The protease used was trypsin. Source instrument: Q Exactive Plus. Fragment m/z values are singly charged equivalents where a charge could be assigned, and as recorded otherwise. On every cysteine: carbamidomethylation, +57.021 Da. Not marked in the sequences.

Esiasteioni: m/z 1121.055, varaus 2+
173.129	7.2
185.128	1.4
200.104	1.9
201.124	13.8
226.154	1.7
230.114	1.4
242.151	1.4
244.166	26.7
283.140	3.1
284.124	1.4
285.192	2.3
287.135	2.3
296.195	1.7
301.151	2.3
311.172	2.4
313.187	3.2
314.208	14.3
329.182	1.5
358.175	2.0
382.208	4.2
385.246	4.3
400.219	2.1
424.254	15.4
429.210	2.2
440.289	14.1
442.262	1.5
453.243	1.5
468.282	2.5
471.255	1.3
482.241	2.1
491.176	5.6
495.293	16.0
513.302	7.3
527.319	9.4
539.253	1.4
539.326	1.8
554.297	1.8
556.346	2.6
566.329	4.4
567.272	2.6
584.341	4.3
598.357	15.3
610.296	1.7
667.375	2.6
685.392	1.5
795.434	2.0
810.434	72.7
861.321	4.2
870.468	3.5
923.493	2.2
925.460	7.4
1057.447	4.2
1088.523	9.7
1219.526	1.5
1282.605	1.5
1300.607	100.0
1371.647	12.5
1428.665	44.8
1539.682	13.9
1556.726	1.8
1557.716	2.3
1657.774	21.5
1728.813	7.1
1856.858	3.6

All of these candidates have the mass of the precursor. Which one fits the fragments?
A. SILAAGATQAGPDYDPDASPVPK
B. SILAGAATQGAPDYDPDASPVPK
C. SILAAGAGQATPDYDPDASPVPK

The answer is B. Matching b and y ions: 19 for A, 22 for B and 16 for C.

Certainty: very high, 99%
Matched peaks:
a2: 173.129
int. LA: 185.128
int. AGA: 200.104
b2: 201.124
y2-18: 226.154
int. TQ: 230.114
int. LAG: 242.151
y2: 244.166
int. ATQ-18: 283.140
int. APD: 284.124
int. TQG: 287.135
b3-18: 296.195
int. ATQ: 301.151
int. LAGA: 313.187
b3: 314.208
int. ATQG: 358.175
b4: 385.246
b5-18: 424.254
y4: 440.289
b5: 442.262
int. PDYD: 491.176
b6-18: 495.293
b6: 513.302
y5: 527.319
a7: 556.346
b7-18: 566.329
b7: 584.341
y6: 598.357
b8-18: 667.375
b8: 685.392
b9-18: 795.434
y8: 810.434
b10: 870.468
b11-18: 923.493
y9: 925.460
y10: 1088.523
y12-18: 1282.605
y12: 1300.607
y13: 1371.647
y14: 1428.665
y15-17: 1539.682
y15: 1556.726
y16: 1657.774
y17: 1728.813
y19: 1856.858